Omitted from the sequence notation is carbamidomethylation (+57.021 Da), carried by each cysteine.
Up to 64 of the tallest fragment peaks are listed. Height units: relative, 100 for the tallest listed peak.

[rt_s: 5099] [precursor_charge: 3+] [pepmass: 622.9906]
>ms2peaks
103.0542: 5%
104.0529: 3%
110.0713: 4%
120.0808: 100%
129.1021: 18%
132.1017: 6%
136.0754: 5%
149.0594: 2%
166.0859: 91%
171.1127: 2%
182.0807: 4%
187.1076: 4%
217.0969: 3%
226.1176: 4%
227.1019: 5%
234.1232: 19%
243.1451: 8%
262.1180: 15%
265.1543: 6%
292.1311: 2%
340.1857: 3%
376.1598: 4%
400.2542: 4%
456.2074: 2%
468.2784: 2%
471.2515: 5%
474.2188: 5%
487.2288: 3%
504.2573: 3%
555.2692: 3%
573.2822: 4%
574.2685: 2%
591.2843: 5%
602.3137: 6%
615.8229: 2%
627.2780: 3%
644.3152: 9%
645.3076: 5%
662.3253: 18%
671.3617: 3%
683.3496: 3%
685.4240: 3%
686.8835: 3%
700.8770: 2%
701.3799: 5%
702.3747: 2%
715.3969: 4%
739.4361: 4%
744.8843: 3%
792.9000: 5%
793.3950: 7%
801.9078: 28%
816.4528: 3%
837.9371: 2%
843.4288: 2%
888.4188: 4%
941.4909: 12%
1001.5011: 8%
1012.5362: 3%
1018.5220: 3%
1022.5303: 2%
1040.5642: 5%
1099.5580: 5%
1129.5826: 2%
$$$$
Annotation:
- 166.09: y(1) +F
- 265.15: y(2) +V
- 262.12: b(2) +NF
- 376.16: b(3) +N
- 504.26: b(4) +K
- 591.28: b(5) +S
- 662.33: b(6) +A
- 888.42: b(8) +PE
- 1001.50: b(9) +L
- 1129.58: b(10) +K
- 615.82: b(11)²⁺ +T
- 700.88: b(13)²⁺ +GI
- 801.91: b(15)²⁺ +SD
- 487.23: b(4)-NH3
- 573.28: b(5)-H2O
- 574.27: b(5)-NH3
- 644.32: b(6)-H2O
- 792.90: b(15)-H2O²⁺
- 793.40: b(15)-NH3²⁺
- 234.12: a(2)
- 171.11: internal GI
- 227.10: internal PE
- 243.15: internal NK
- 340.19: internal PEL
- 400.25: internal LKTG
- 468.28: internal PELK
- 120.08: imm F
Best match: NFNKSAPELKTGISDVF (very strong)
Formula: C84H131N21O27 | Share of listed intensity explained: 70% | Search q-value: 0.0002 | From protein: Nucleolin (NCL, P19338) | Observed mass: 1865.950 Da | Residues the ladder does not order: N1-F2, P7-E8, G12-I13, S14-D15

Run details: The sample was prepared from Homo sapiens. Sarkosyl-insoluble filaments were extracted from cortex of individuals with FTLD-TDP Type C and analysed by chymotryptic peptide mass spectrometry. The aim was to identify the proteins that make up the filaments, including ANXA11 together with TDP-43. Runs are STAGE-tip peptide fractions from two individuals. The sample: material: prefrontal cortex, sarkosyl-insoluble filament extract; clinical group: FTLD-TDP type C; extract: sarkosyl-insoluble, chymotrypsin digest; fraction: 4. The protease used was chymotrypsin. The measurements used Q Exactive Plus as the mass spectrometer and HCD for fragmentation.